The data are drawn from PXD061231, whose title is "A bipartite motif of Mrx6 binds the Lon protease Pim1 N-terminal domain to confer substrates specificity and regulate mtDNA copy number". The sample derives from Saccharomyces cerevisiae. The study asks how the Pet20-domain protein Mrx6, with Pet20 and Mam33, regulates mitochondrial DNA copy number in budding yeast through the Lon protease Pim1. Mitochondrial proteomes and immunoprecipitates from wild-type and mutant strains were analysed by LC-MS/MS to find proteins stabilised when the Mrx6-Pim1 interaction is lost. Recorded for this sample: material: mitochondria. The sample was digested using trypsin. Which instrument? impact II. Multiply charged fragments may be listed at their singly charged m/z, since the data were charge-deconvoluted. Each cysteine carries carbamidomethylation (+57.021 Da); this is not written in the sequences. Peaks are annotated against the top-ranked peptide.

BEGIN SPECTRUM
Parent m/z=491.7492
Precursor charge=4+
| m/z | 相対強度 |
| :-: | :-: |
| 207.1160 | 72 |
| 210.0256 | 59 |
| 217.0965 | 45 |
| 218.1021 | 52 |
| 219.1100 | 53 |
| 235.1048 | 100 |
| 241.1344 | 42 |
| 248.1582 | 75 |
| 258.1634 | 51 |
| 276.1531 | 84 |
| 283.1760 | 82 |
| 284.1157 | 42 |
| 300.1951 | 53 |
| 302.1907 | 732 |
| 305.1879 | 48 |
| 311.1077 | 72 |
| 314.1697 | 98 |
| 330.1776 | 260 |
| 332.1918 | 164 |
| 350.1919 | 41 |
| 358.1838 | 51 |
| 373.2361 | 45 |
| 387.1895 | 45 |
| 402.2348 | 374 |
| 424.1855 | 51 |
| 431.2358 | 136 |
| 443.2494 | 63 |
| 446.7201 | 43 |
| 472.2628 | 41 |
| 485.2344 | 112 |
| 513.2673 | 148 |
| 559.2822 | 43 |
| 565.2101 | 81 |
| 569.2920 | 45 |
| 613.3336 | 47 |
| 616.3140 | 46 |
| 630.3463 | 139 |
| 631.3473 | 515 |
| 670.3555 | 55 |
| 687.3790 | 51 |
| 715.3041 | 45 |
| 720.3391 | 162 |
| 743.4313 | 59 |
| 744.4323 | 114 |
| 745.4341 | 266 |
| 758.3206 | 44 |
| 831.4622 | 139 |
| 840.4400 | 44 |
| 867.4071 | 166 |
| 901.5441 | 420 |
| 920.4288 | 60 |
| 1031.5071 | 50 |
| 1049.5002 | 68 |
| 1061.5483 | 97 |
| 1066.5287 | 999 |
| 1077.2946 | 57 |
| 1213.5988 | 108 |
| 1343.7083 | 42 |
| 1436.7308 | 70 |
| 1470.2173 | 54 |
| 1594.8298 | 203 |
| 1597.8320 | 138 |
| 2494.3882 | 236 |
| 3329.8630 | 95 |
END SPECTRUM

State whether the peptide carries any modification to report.
Yes, this peptide has oxidation on M1.

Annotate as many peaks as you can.
| m/z | ion |
|---|---|
| 276.1531 | y2+ |
| 840.4400 | y6+ |
| 485.2344 | y7++ |
| 1066.5287 | y8+ |
| 1213.5988 | y9+ |
| 311.1077 | b2+ |
| 424.1855 | b3+ |
| 1049.5002 | y8-NH3+ |
| 559.2822 | b5-CH4SO+ |
| 687.3790 | b6-CH4SO+ |

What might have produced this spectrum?
M[+15.9949]YLAQKFPENRFFEK, probability 99%

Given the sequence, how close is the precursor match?
Referenced to the computed m/z of 491.7488, the error is +0.8 ppm.

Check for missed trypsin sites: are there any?
Count: 2. Location: after K6 and R11.

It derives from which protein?
Lon protease homolog, mitochondrial (PIM1, P36775), residues 983 to 997.

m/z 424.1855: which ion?
The ion observed at m/z 424.1855 is b3+. It represents the first 3 residues (MYL), charge 1+.